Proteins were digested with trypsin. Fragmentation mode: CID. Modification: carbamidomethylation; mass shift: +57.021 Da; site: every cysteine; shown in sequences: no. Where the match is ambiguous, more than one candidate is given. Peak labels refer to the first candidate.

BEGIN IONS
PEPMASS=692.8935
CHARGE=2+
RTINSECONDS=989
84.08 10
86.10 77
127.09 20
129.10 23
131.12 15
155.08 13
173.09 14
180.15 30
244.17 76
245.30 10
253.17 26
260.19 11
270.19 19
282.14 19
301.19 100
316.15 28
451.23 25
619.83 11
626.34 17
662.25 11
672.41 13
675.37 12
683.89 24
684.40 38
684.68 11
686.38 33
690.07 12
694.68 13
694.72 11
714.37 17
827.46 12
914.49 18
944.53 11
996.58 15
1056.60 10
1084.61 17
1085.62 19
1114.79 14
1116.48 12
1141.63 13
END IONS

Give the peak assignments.
84.08 = imm. K-NH3 | 86.10 = imm. L/I | 127.09 = internal-GP-CO | 129.10 = y1-H2O | 155.08 = internal-GP | 244.17 = y2 | 253.17 = b2-NH3 | 270.19 = b2 | 301.19 = y3 | 316.15 = internal-SEV | 619.83 = b12²⁺ | 683.89 = precursor-H2O²⁺ | 684.40 = precursor-H2O²⁺+i | 686.38 = a6 | 714.37 = b6 | 827.46 = b7 | 914.49 = b8 | 1056.60 = a10 | 1084.61 = b10 | 1085.62 = b10+i | 1141.63 = b11

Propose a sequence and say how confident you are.
IRSEVEISGIGPK [99%]

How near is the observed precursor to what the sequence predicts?
Against the calculated m/z of 692.8934, the error is +0.2 ppm.